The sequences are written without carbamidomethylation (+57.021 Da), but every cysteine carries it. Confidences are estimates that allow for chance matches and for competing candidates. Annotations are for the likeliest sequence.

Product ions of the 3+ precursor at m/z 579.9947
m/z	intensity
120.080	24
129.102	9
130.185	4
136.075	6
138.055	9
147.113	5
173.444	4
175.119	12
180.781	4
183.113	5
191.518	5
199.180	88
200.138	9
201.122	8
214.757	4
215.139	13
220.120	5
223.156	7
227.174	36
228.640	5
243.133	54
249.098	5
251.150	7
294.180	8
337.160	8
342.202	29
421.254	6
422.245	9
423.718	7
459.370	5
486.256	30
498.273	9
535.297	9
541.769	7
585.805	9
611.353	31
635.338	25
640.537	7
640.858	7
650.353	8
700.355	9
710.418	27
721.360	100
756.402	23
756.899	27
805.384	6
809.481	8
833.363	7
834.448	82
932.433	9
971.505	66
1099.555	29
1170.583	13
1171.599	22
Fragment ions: 120.080 (F immonium); 175.119 (y1); 199.180 (a2); 215.139 (internal LE-CO); 223.156 (internal HL-CO); 227.174 (b2); 243.133 (internal LE); 251.150 (internal HL); 337.160 (internal AQH); 342.202 (internal LEV); 421.254 (y3); 486.256 (y8++); 535.297 (y4); 541.769 (y9-NH3++); 585.805 (y10++); 635.338 (y11++); 650.353 (b12-H2O++); 721.360 (y6); 756.402 (y13++); 756.899 (y13++ M+1); 834.448 (y7); 971.505 (y8); 1099.555 (y9)
Candidate: LILEVAQHLGENFVR
Probability correct: 99%
Alternatives: none found
PTMs: none
Elemental formula: C79H128N22O22
Theoretical neutral mass: 1736.9574 Da
Intensity explained: 72%
Cleavages seen: 10 of 14
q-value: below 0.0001
Neutral mass: 1736.962 Da
Order not fixed by the main ion series: L3-E4, G10-E11, F13-V14
Looks chimeric with: AM(+15.99)IEKDEVVVIGFFK, 3+, precursor 580.98. Ions: 147.113 (y1); 294.180 (y2); 498.273 (y4); 611.353 (y5); 710.418 (y6); 932.433 (b8)

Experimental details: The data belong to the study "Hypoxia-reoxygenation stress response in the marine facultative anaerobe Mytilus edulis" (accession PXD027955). The specimen is from Mytilus edulis. Conditions of this sample: material: digestive gland mitochondria; extract: phosphoprotein enrichment; treatment: hypoxia-reoxygenation (10 min anoxia, 15 min reoxygenation). Digest: trypsin. Recorded on Q Exactive.